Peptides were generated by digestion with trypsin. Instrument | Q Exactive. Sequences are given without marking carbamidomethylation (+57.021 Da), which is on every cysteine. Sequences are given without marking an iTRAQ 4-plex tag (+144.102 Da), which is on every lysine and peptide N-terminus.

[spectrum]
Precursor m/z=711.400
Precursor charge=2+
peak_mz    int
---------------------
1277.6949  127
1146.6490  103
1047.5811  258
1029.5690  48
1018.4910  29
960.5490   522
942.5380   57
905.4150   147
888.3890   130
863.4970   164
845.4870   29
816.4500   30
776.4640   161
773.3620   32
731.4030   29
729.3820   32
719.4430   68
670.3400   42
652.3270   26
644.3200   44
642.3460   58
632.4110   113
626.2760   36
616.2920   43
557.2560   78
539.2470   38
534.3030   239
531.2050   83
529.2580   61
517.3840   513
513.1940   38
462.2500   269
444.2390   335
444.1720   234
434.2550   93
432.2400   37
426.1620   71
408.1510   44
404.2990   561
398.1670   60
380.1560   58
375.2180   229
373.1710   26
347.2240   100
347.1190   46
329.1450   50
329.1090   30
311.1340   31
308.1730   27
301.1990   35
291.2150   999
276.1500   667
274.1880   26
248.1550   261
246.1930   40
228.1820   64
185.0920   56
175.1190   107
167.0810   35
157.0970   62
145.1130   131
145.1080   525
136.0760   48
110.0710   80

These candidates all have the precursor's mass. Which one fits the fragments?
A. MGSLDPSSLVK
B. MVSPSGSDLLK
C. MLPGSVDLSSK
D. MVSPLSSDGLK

MVSPSGSDLLK, candidate B.

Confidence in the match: 99%
Peak assignments: y1 291.2150, y2 404.2990, y3 517.3840, y4 632.4110, y5 719.4430, y6 776.4640, y7 863.4970, y8 960.5490, y9 1047.5811, y10 1146.6490, b1 276.1500, b2 375.2180, b3 462.2500, b8 905.4150, b9 1018.4910, y1-NH3 274.1880, y7-H2O 845.4870, y8-H2O 942.5380, y9-H2O 1029.5690, b3-H2O 444.2390, a1 248.1550, a2 347.2240, a3 434.2550, SP-CO internal 157.0970, SP-H2O internal 167.0810, SP internal 185.0920, SPSG internal 329.1450, SGSD internal 347.1190, GSDL internal 373.1710, PSGSD internal 444.1720, PSGSDL internal 557.2560, intact tag 145.1080